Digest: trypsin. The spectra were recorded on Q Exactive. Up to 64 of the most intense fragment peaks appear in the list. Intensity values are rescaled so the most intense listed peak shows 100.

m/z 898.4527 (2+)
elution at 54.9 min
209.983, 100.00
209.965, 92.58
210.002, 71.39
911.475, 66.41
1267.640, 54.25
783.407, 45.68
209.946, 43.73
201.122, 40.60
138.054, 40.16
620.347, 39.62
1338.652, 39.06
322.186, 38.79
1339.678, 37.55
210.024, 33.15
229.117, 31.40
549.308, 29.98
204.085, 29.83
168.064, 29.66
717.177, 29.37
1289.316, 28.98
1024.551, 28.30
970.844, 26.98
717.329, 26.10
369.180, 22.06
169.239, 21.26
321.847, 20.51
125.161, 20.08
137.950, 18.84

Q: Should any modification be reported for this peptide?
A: Modifications to report: none.

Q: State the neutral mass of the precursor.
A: The value is 1794.891 Da, the product of (m/z − 1.00728) and 2.

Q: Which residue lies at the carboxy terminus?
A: That is arginine (R).

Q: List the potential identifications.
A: {"DLASAADQLQYANIFR": "very high, 99%"}

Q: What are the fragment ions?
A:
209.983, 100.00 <none>
209.965, 92.58 <none>
210.002, 71.39 <none>
911.475, 66.41 <y7>
1267.640, 54.25 <y10>
783.407, 45.68 <y6>
209.946, 43.73 <none>
201.122, 40.60 <a2>
138.054, 40.16 <none>
620.347, 39.62 <y5>
1338.652, 39.06 <y11>
322.186, 38.79 <y2>
1339.678, 37.55 <none>
210.024, 33.15 <none>
229.117, 31.40 <b2>
549.308, 29.98 <y4>
204.085, 29.83 <none>
168.064, 29.66 <none>
717.177, 29.37 <none>
1289.316, 28.98 <none>
1024.551, 28.30 <y8>
970.844, 26.98 <none>
717.329, 26.10 <none>
369.180, 22.06 <b4-H2O>
169.239, 21.26 <none>
321.847, 20.51 <none>
125.161, 20.08 <none>
137.950, 18.84 <none>

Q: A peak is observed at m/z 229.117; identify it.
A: You are looking at b2 at m/z 229.117, which corresponds to the first 2 residues (DL), charge 1+.

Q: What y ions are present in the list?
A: y2, y4, y5, y6, y7, y8, y10 and y11.